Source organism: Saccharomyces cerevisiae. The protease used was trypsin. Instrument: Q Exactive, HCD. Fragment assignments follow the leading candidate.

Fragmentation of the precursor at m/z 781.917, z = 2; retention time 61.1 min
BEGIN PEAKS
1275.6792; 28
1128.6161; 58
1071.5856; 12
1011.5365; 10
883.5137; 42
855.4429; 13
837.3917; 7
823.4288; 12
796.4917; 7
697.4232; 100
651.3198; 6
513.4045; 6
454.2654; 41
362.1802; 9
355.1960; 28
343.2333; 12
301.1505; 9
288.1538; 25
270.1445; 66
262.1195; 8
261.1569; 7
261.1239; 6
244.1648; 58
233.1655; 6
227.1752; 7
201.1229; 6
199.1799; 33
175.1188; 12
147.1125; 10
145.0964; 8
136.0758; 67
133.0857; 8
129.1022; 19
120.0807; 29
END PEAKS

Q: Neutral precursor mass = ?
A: That works out to 1561.819 Da: (m/z − 1.00728) × 2.

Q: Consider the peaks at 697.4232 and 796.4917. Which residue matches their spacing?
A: The two peaks differ by 99.0685; this matches valine (V), residue mass 99.0684.

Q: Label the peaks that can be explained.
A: y1 = 147.1125, y2 = 244.1648, y3 = 343.2333, y7 = 697.4232, y8 = 796.4917, y11 = 1071.5856, y12 = 1128.6161, y13 = 1275.6792, b3 = 288.1538, y1-H2O = 129.1022, b3-H2O = 270.1445, int. SI = 201.1229, int. IF-CO = 233.1655, int. IF = 261.1569, int. FGG = 262.1195, int. VPSA = 355.1960, int. PSAVV = 454.2654, immonium F = 120.0807

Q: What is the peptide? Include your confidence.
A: SSIFGGMSVPSAVVPK, confident, 99%

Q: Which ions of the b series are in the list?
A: b3.

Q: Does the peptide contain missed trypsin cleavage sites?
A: No.

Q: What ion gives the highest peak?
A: m/z 697.4232 = y7; the last 7 residues (PSAVVPK), charge 1+.

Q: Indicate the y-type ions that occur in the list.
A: y1, y2, y3, y7, y8, y11, y12 and y13.